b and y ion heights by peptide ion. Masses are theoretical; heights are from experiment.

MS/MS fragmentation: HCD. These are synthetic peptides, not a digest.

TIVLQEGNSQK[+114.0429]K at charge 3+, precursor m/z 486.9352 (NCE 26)
147.1128;0.05 = y1+
215.1390;0.42 = b2+
302.6743;0.02 = y4++
314.2074;0.10 = b3+
359.6957;0.02 = y5++
388.2065;0.02 = y6++
389.2507;0.05 = y2+
427.2915;0.02 = b4+
452.7278;0.02 = y7++
516.7571;0.24 = y8++
555.3501;0.02 = b5+
573.2991;0.37 = y9++
604.3413;0.12 = y4+
622.8333;1.00 = y10++
679.3754;0.03 = y11++
718.3842;0.06 = y5+
775.4057;0.18 = y6+
904.4483;0.22 = y7+
1032.5068;0.11 = y8+
1145.5909;0.01 = y9+

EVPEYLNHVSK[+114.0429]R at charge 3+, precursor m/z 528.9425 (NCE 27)
229.1183;0.10 = b2+
370.7117;0.02 = y5++
427.7332;0.03 = y6++
484.2752;0.05 = y7++
504.2889;0.16 = y3+
565.8069;0.26 = y8++
603.3573;0.08 = y4+
630.3282;0.16 = y9++
678.8546;1.00 = y10++
740.4162;0.03 = y5+
854.4591;0.03 = y6+

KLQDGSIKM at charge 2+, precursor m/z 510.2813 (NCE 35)
150.0583;0.64 = y1+
242.1863;0.55 = b2+
278.1533;1.00 = y2+
370.2449;0.18 = b3+
446.2339;0.09 = y8++
478.2694;0.18 = y4+
485.2718;0.27 = b4+
535.2908;0.18 = y5+
542.2933;0.09 = b5+
629.3253;0.55 = b6+
650.3178;0.18 = y6+
742.4094;0.91 = b7+
778.3763;0.45 = y7+
891.4604;0.45 = y8+

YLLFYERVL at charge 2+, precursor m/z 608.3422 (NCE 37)
132.1019;0.01 = y1+
231.1703;0.02 = y2+
277.1547;0.59 = b2+
387.2714;0.18 = y3+
390.2387;0.04 = b3+
516.3140;0.17 = y4+
679.3774;0.65 = y5+
826.4457;1.00 = y6+
939.5298;0.92 = y7+
1052.6139;0.12 = y8+

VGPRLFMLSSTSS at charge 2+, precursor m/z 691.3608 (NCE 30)
106.0499;0.10 = y1+
193.0819;0.68 = y2+
254.1499;0.09 = b3+
294.1296;0.20 = y3+
381.1616;0.07 = y4+
401.2256;0.20 = b7++
410.2510;0.03 = b4+
457.7677;0.40 = b8++
468.1936;0.09 = y5+
501.2837;0.36 = b9++
523.3351;0.08 = b5+
544.7997;0.04 = b10++
581.2777;0.05 = y6+
670.4035;0.27 = b6+
801.4440;0.77 = b7+
914.5281;1.00 = b8+
1001.5601;0.68 = b9+
1088.5922;0.47 = b10+
1189.6398;0.31 = b11+

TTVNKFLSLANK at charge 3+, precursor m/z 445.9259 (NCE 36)
147.1128;0.41 = y1+
203.1026;0.52 = b2+
261.1557;0.98 = y2+
332.1928;0.79 = y3+
416.2140;0.03 = b4+
445.2769;0.37 = y4+
460.7818;0.11 = y8++
517.8033;0.10 = y9++
532.3090;1.00 = y5+
645.3930;0.60 = y6+
691.3774;0.19 = b6+
792.4614;0.64 = y7+
920.5564;0.20 = y8+
1034.5994;0.06 = y9+